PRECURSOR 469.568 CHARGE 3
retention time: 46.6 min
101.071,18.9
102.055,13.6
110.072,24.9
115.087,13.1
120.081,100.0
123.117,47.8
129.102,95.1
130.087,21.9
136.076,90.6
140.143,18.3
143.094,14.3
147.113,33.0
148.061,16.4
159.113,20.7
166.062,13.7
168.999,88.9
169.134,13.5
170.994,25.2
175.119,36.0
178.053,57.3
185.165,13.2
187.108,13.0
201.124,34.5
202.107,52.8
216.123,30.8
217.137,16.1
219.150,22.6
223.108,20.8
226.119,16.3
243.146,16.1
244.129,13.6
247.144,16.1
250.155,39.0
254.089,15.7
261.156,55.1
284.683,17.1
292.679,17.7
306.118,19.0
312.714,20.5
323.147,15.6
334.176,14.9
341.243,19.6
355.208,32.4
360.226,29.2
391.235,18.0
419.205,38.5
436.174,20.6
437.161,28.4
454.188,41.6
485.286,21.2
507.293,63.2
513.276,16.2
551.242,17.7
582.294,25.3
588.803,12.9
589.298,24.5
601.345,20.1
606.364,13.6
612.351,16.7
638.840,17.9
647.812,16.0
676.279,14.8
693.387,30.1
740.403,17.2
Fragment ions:
147.113,y1 +K
261.156,y2 +N
360.226,y3 +V
507.293,y4 +F
606.364,y5 +V
693.387,y6 +S
323.147,b3 +QHG
454.188,b4 +M
551.242,b5 +P
129.102,y1-H2O
130.087,y1-NH3
243.146,y2-H2O
244.129,y2-NH3
306.118,b3-NH3
436.174,b4-H2O
437.161,b4-NH3
101.071,a1
334.176,int. SVF
110.072,Imm-H
120.081,Imm-F
136.076,Imm-Y
First choice: QHGMPYSVFVNK
Chance of being right: 99%
Calculated monoisotopic mass: 1405.6813 Da; Explained intensity: 42%; Bond coverage: 9 of 11; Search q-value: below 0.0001; Protein: 50S ribosomal protein L20 (Esi_0047_0056, D7G284); Location: 65-76; Order not shown by the fragments: Q1-G3

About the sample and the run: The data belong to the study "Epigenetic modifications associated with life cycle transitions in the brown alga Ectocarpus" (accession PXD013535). The material is from Ectocarpus siliculosus. Protein cleavage by trypsin. Which instrument and fragmentation? Q Exactive HF-X and HCD.